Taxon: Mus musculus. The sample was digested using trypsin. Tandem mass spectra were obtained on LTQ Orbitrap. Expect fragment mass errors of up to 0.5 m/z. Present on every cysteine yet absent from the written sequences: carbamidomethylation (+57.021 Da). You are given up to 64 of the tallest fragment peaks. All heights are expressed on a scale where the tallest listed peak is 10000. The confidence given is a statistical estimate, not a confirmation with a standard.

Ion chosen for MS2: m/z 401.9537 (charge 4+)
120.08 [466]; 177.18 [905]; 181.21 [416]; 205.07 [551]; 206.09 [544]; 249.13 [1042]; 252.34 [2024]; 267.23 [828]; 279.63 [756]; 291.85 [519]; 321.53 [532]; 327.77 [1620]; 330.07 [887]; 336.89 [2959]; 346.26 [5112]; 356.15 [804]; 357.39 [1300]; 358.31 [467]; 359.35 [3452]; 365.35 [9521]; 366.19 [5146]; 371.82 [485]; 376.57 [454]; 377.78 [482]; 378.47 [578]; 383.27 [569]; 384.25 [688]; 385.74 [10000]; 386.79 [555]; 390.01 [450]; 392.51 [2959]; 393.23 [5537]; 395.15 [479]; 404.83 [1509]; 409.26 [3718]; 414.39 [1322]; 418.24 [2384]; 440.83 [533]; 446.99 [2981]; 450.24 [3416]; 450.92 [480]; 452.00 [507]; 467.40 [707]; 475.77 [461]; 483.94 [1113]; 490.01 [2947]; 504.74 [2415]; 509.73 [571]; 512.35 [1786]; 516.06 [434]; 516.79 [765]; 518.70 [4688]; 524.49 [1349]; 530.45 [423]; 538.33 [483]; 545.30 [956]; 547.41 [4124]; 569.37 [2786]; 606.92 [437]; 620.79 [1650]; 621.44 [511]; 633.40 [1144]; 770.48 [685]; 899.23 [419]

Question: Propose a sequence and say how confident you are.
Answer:
1. HEER(+6.02)PDEHGFIAR(+6.02) (0.99)

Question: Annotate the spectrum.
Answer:
- y(1)+, 181.21
- y(2)+, 252.34
- y(3)+, 365.35
- y(4)+, 512.35
- y(5)+, 569.37
- y(7)++, 418.24
- y(9)++, 524.49
- y(11)+++, 446.99
- y(12)+++, 490.01
- b(2)+, 267.23
- b(6)+, 770.48
- b(6)++, 385.74
- b(7)++, 450.24
- b(8)++, 518.70
- b(8)+++, 346.26
- b(9)++, 547.41
- b(10)++, 620.79
- b(10)+++, 414.39
- b(2)-H2O+, 249.13
- immonium F, 120.08

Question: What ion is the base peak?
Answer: The peak at m/z 385.74 comes from b(6)++, that is, the first 6 residues (HEERPD), charge 2+.